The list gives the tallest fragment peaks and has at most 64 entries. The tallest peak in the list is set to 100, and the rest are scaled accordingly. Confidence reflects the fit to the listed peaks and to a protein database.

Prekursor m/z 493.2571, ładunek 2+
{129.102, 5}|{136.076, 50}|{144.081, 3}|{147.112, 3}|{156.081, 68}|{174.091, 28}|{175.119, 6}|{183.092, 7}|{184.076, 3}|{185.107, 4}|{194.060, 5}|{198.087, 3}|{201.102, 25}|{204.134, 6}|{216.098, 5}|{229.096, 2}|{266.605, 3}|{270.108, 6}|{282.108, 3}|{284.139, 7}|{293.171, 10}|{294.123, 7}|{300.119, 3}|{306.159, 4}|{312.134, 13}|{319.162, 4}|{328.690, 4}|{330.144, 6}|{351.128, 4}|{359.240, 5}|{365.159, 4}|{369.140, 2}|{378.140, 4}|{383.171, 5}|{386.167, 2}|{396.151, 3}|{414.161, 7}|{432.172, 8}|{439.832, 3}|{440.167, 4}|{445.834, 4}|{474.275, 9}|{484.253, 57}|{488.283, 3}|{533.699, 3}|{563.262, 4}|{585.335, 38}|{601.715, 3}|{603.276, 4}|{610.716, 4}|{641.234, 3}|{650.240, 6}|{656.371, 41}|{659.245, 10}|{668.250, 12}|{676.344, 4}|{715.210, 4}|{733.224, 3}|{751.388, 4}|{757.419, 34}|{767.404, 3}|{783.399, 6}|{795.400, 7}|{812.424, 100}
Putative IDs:
#1 [Acetyl]-WTAPEALR [more likely than not]
#2 [Acetyl]-WTAPEAIR [less likely]
Neutral mass: 984.500 Da
Peak labels for the first candidate: y1 175.119, a1 201.102, b1 229.096, y5++ 293.171, b2-H2O 312.134, y6++ 328.690, b2 330.144, y3 359.240, b3-H2O 383.171, precursor-H2O++ 484.253, y4 488.283, y5 585.335, y6 656.371, y7 757.419

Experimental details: Sample source (organism): Homo sapiens. Enzyme: trypsin. The fragmentation method was HCD.